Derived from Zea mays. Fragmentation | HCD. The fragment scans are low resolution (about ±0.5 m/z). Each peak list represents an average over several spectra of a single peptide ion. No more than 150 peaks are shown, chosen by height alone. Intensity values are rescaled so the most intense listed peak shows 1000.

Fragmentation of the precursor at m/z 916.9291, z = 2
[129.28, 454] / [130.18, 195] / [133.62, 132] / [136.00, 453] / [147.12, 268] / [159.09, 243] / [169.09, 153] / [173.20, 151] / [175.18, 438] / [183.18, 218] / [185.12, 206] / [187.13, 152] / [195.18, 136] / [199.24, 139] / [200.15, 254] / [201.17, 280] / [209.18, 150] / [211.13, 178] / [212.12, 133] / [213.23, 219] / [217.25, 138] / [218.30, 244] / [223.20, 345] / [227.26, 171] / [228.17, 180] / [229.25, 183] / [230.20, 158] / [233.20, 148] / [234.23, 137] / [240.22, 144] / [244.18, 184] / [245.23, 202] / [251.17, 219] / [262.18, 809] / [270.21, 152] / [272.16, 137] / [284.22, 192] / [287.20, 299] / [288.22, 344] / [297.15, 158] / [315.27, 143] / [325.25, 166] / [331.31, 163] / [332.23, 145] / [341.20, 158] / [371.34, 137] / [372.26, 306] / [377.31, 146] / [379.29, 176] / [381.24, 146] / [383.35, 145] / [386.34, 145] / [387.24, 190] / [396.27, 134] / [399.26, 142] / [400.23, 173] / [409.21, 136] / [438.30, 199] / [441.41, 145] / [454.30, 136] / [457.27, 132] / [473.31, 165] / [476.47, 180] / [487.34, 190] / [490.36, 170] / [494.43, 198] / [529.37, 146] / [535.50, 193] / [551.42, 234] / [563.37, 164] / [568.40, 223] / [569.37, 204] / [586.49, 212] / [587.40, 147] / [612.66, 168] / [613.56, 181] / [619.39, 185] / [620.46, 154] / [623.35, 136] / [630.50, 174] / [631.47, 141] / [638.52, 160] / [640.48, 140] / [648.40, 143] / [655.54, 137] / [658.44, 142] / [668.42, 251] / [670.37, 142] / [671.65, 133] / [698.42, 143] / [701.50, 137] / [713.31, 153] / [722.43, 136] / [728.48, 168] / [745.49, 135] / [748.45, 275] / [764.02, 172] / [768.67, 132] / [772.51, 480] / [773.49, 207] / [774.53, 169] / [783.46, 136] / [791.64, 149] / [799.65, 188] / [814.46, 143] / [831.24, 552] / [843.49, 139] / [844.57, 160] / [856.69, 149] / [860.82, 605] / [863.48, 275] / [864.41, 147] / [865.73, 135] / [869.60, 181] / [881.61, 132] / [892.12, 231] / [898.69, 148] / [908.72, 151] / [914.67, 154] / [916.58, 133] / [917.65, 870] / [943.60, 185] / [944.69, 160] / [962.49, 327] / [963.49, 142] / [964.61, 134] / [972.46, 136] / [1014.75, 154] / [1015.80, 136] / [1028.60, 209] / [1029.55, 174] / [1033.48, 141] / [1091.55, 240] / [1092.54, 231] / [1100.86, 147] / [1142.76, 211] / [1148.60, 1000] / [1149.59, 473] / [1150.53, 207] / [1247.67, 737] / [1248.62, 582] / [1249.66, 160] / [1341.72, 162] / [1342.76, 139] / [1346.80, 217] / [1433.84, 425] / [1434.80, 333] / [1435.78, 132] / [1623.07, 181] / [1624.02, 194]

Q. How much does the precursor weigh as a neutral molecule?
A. (m/z − 1.00728) × 2 = 1831.844 Da.

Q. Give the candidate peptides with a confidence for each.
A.
1) GDNISVVGEVDEELDSR, confident, 99%

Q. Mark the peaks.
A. b2 (173.20); y1 (175.18); y2-18 (244.18); y2-17 (245.23); y2 (262.18); b3-17 (270.21); b3 (287.20); a4 (372.26); y3 (377.31); b4 (400.23); b5 (487.34); y4 (490.36); b6-18 (568.40); b6 (586.49); y5 (619.39); b7-17 (668.42); y6 (748.45); y15^2 (831.24); y7 (863.48); y7 13C (864.41); y8 (962.49); y8 13C (963.49); y9 (1091.55); y10 (1148.60); y10 13C (1149.59); y11 (1247.67); y11 13C (1248.62); y12 (1346.80); y13 (1433.84); y13 13C (1434.80)

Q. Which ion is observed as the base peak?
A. m/z 1148.60 is assigned as y10, that is, the last 10 residues (GEVDEELDSR), charge 1+.

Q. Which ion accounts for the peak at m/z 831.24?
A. That peak, m/z 831.24, is y15^2: the last 15 residues (NISVVGEVDEELDSR), charge 2+.